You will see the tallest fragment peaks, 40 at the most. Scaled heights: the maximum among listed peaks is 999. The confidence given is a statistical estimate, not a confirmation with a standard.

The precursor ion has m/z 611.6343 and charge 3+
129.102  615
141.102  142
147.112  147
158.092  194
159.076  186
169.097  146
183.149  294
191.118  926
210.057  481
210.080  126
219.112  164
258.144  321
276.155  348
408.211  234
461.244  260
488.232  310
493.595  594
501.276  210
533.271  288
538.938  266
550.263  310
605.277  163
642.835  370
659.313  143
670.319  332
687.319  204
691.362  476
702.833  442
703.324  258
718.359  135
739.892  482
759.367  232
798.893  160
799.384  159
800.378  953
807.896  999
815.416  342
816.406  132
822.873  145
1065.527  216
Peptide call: AFPLSHDHKPTNPDEK (prob. 0.99)
Modified residues: none
Share of listed intensity explained: 56%
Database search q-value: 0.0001
Peak annotations: y1 = 147.112 | y2 = 276.155 | y4 = 488.232 | y6 = 703.324 | y7 = 800.378 | y9 = 1065.527 | y9 2+ = 533.271 | y11 2+ = 659.313 | y12 2+ = 702.833 | y13 2+ = 759.367 | y14 2+ = 807.896 | b2 = 219.112 | y1-H2O = 129.102 | y2-H2O = 258.144 | y14-H2O 2+ = 798.893 | y14-NH3 2+ = 799.384 | a2 = 191.118 | PLSHD internal = 550.263 | PLSHDH internal = 687.319

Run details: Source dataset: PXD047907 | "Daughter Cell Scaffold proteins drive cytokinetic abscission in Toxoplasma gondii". This one is from Toxoplasma gondii GT1. Conditions of this sample: material: tachyzoites. Digestion protease: trypsin. Measured on Q Exactive.